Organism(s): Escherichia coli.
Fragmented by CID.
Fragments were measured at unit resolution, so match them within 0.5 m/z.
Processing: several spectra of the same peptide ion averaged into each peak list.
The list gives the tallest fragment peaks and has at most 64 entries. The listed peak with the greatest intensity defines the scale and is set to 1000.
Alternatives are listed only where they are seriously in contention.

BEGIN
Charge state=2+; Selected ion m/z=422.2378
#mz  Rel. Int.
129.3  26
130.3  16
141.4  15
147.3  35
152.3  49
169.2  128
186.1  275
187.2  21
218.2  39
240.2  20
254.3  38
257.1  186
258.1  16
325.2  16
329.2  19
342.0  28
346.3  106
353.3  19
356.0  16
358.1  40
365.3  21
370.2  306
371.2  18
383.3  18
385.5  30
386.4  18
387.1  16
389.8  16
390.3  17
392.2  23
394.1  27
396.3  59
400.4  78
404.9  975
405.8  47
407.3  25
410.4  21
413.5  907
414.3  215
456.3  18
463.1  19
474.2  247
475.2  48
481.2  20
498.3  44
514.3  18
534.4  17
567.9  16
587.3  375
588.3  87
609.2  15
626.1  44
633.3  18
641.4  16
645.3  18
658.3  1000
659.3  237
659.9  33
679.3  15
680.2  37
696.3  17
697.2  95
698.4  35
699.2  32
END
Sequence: GQALQQAK
Chance of being right: 0.99
Other contenders: -
Mods: none
Chemical formula: C35H62N12O12
Intensity explained: 64%
Bonds covered: 6 of 7
Ions assigned:
y(2) 218.2
y(3) 346.3
y(4) 474.2
y(5) 587.3
y(6) 658.3
b(2) 186.1
b(3) 257.1
b(4) 370.2
b(5) 498.3
b(7) 697.2
b(2)-17 169.2
b(5)-17 481.2
b(7)-17 680.2
parent-18^2+ 413.5
b(4) 13C 371.2
y(4) 13C 475.2
y(5) 13C 588.3
y(6) 13C 659.3